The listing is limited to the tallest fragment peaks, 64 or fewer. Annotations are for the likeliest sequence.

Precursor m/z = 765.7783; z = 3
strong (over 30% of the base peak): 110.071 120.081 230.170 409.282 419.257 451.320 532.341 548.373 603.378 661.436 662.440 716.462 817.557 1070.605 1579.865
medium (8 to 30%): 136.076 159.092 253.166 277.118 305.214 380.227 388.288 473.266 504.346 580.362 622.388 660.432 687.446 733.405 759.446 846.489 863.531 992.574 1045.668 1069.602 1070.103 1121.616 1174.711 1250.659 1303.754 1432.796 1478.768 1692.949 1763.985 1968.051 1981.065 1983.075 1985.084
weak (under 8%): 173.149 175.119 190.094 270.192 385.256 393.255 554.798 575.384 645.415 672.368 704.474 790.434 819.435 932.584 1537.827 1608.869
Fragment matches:
| m/z | ion |
|---|---|
| 451.320 | y1 +K[+304.2071] |
| 548.373 | y2 +P |
| 704.474 | y3 +R |
| 817.557 | y4 +I |
| 409.282 | y4^2+ |
| 932.584 | y5 +D |
| 1045.668 | y6 +L |
| 1174.711 | y7 +E |
| 1303.754 | y8 +E |
| 1432.796 | y9 +E |
| 1579.865 | y10 +F |
| 790.434 | y10^2+ |
| 1692.949 | y11 +L |
| 1763.985 | y12 +A |
| 419.257 | b1 +[+304.2071]-N |
| 532.341 | b2 +L |
| 603.378 | b3 +A |
| 716.462 | b4 +L |
| 863.531 | b5 +F |
| 992.574 | b6 +E |
| 1121.616 | b7 +E |
| 1250.659 | b8 +E |
| 1478.768 | b10 +LD |
| 687.446 | y3-NH3 |
| 504.346 | a2 |
| 575.384 | a3 |
| 270.192 | int(IR) |
| 277.118 | int(FE) |
| 120.081 | imm(F) |
| 305.214 | cleaved tag |
Top candidate: [+304.2071]-NLALFEEELDIRPK[+304.2071]
Confidence in the match: 99%
Molecular formula: C92[13C]14H173N21[15N]4O30 | Monoisotopic mass: 2294.3131 Da | Precursor error: -0.0 ppm | Explained intensity: 58% | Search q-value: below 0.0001 | Protein match: Solute carrier family 12 member 4 (SLC12A4, Q9UP95) | Position in protein: 65-78 | Measured neutral mass: 2294.313 Da | Order taken from the database: none

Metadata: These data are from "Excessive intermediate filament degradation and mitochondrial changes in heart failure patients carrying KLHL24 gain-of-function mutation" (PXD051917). The sample comes from Homo sapiens. The protease here was trypsin. Fragmentation was carried out by HCD, with Orbitrap Exploris 480 as the instrument.